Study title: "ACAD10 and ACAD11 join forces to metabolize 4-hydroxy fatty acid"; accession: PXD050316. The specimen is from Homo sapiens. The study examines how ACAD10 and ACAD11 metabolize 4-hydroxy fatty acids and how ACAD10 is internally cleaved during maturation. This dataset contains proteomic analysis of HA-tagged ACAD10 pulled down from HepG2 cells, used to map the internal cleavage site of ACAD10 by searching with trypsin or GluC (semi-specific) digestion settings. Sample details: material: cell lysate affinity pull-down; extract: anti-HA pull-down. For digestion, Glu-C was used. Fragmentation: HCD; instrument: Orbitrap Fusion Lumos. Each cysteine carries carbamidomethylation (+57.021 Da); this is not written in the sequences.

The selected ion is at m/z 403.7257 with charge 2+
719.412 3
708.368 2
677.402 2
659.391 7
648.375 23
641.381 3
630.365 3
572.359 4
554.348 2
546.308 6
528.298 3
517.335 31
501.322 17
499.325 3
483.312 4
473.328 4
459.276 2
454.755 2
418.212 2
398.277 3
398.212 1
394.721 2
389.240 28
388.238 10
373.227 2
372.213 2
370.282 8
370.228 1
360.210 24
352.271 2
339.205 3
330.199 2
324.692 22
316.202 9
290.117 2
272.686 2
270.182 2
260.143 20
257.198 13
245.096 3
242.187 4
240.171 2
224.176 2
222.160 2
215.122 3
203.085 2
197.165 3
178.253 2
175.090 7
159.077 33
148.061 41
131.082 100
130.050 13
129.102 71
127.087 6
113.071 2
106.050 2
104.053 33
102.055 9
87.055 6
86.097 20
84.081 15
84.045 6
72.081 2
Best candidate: SAMKKIE [near certain, 99%]
Mods: none | Formula: C34H63N9O11S | Calculated mass: 805.4368 Da | Precursor error: +0.1 ppm | Explained intensity: 78% | Bond coverage: 6 of 6 | Stretches of unproven order: none
What each peak is:
| m/z | ion |
|---|---|
| 148.061 | y1 |
| 389.240 | y3 |
| 517.335 | y4 |
| 648.375 | y5 |
| 324.692 | y5++ |
| 719.412 | y6 |
| 360.210 | y6++ |
| 159.077 | b2 |
| 290.117 | b3 |
| 418.212 | b4 |
| 546.308 | b5 |
| 659.391 | b6 |
| 330.199 | b6++ |
| 130.050 | y1-H2O |
| 372.213 | y3-NH3 |
| 499.325 | y4-H2O |
| 630.365 | y5-H2O |
| 528.298 | b5-H2O |
| 641.381 | b6-H2O |
| 131.082 | a2 |
| 394.721 | precursor-H2O++ |
| 175.090 | int AM-CO |
| 203.085 | int AM |
| 242.187 | int KI |
| 257.198 | int KK |
| 260.143 | int MK |
| 370.282 | int KKI |
| 388.238 | int MKK |
| 459.276 | int AMKK |
| 501.322 | int MKKI |
| 84.045 | imm. E-H2O |
| 84.081 | imm. K-NH3 |
| 86.097 | imm. L/I |
| 102.055 | imm. E |
| 104.053 | imm. M |